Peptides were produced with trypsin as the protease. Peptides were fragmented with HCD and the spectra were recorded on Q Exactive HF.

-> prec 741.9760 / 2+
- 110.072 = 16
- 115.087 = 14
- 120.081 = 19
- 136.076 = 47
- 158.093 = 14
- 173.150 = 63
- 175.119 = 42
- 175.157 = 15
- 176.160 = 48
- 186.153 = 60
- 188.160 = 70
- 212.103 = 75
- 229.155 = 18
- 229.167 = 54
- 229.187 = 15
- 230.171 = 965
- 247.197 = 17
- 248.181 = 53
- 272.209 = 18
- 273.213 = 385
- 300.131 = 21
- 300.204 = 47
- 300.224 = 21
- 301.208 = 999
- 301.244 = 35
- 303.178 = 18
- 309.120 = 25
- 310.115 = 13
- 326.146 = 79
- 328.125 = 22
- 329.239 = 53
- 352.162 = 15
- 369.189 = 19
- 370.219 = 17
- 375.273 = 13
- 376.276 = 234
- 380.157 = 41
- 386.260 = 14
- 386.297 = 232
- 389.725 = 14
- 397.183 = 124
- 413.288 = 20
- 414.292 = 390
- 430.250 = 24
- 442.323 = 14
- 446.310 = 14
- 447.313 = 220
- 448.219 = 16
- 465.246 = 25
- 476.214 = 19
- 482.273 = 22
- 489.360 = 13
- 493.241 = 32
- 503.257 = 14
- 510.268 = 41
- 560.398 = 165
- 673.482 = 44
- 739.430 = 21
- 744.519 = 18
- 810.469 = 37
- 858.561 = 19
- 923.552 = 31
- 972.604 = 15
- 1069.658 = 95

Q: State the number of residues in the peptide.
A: 10 amino acid residues.

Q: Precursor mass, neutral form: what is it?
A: The expression (m/z − 1.00728) × 2 evaluates to 1481.937 Da.

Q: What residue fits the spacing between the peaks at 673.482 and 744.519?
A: Delta = 71.037; match: alanine (A) (residue mass 71.037).

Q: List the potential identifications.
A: [TMT6plex]-AIPNNAIIAK[TMT6plex]
Match confidence: 99%
Alternative assignments: none in contention

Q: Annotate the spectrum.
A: 212.103 = int(PN) | 230.171 = whole tag | 273.213 = a1 | 300.131 = int(NNA) | 301.208 = b1 | 326.146 = int(PNN) | 376.276 = y1 | 386.297 = a2 | 397.183 = int(PNNA) | 414.292 = b2 | 447.313 = y2 | 510.268 = int(PNNAI) | 560.398 = y3 | 673.482 = y4 | 739.430 = b5 | 744.519 = y5 | 810.469 = b6 | 858.561 = y6 | 923.552 = b7 | 972.604 = y7 | 1069.658 = y8

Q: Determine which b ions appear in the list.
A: b1, b2, b5, b6 and b7.

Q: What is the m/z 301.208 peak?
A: What appears at m/z 301.208 is b1, namely the first residue (A), charge 1+.

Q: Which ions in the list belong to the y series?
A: y1, y2, y3, y4, y5, y6, y7 and y8.

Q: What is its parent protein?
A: HTH cro/C1-type domain-containing protein (EMIHUDRAFT_439923, R1G0C0), residues 103 to 112 (shared; other genes: 1).